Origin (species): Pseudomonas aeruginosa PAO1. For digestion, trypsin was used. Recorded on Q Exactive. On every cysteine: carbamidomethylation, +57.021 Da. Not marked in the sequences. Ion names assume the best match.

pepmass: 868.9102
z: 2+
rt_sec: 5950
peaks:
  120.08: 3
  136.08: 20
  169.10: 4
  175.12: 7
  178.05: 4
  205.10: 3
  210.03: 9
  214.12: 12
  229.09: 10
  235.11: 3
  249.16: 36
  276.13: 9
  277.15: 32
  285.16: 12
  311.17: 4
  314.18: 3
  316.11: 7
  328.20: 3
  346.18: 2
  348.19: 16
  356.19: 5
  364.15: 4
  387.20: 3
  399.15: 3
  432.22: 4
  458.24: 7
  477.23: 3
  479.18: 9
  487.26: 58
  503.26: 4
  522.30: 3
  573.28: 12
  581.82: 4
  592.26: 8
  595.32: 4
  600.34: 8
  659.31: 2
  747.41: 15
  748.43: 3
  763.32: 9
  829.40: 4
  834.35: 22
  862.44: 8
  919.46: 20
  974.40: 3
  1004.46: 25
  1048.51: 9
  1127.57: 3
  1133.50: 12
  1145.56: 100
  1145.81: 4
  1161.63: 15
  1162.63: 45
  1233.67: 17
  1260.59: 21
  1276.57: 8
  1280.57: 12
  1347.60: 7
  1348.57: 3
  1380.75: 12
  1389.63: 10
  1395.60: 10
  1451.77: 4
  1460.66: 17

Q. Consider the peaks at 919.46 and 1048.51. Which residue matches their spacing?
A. Gap: 129.05 | Match: glutamate (E) | Residue mass: 129.04

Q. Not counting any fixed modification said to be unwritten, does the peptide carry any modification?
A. No, none to report.

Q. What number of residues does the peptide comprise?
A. The peptide has 16 residues.

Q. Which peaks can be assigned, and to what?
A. {"y11": 1145.56, "y5": 487.26, "a2": 249.16, "b2": 277.15, "y12": 1260.59, "Y immonium": 136.08, "y9": 919.46, "y14": 1460.66, "b3": 348.19, "y7": 747.41, "y11²⁺": 573.28, "y13": 1389.63, "y10": 1048.51, "internal YAED": 479.18, "y6": 600.34, "y8": 862.44, "b5": 592.26, "b12": 1347.60, "y1": 175.12, "internal AED": 316.11, "internal YAE": 364.15, "internal PA": 169.10, "internal YA": 235.11, "internal DPEG": 399.15, "b4": 477.23, "F immonium": 120.08, "internal PEGDFL": 659.31}

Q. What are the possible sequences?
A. LYAEDPEGDFLPASGR
How sure: very high, 99%
Likely interfering peptide: AAAAAFAPQLLDYKER, charge 2, m/z 867.97; its peaks: b3 214.12, b4 285.16, b5 356.19, b6 503.26, y4 595.32, y9 1161.63